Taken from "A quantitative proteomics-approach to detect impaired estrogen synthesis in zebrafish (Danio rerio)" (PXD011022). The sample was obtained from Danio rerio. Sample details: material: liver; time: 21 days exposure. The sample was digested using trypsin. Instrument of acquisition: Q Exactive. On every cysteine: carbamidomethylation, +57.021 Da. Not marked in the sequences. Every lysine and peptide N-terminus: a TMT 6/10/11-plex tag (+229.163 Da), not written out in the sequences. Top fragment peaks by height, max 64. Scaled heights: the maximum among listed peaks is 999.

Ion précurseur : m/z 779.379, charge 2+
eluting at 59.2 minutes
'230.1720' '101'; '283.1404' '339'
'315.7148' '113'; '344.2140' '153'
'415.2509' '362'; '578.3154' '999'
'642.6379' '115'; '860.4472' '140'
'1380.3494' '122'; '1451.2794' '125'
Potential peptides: {"NAYPGQISSNMF": "85%"}
Chemical formula: C66[13C]4H105N16[15N]O21S; Taxon: Danio rerio; Observed mass: 1556.743 Da
Fragment assignments: {"intact tag": 230.1720, "int PGQ": 283.1404, "b1": 344.2140, "b2": 415.2509, "b3": 578.3154, "b6": 860.4472}